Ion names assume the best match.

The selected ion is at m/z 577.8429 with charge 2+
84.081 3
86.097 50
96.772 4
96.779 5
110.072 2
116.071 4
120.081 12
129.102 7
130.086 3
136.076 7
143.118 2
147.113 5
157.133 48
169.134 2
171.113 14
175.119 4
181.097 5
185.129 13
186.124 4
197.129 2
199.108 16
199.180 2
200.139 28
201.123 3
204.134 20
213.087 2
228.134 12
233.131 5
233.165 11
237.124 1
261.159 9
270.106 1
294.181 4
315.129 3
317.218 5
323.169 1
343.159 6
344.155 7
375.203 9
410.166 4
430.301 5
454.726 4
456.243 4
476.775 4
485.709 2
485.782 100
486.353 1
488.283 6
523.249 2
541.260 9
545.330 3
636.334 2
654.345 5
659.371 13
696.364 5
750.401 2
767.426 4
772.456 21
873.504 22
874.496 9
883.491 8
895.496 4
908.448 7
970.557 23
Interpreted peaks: [(147.113, "y1 +K"), (204.134, "y2 +G"), (317.218, "y3 +I"), (430.301, "y4 +L"), (545.330, "y5 +D"), (659.371, "y6 +N"), (772.456, "y7 +I"), (873.504, "y8 +T"), (970.557, "y9 +P"), (485.782, "y9^2+"), (185.129, "b2 +AL"), (129.102, "y1-18"), (130.086, "y1-17"), (186.124, "y2-18"), (476.775, "y9-18^2+"), (157.133, "a2"), (143.118, "internal IG-28"), (171.113, "internal IG"), (181.097, "internal PT-18"), (199.108, "internal PT"), (200.139, "internal IN-28"), (228.134, "internal IN"), (343.159, "internal IND"), (456.243, "internal INDL"), (541.260, "internal PTIND"), (654.345, "internal PTINDL"), (84.081, "imm(K-17)"), (86.097, "imm(L/I)")]
Interpretation: ALPTINDLIGK [0.99]
Mods: none
Molecular formula: C52H91N13O16
Mass error: +0.5 ppm
Bond coverage: 9 of 10
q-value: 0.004
Order taken from the database: A1-L2

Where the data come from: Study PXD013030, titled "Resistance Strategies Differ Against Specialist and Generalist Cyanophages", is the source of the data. Proteins extracted in 2% SDC with sonication, reduced, alkylated and digested twice with trypsin, desalted on C18 tips; label-free reverse-phase nanoLC (180 min gradient) on a Q Exactive Plus, positive mode, top-10 HCD. Experimental condition: organism: Synechococcus; treatment: cyanophage infection. Enzyme used for proteolysis: trypsin. Tandem mass spectra were obtained by HCD.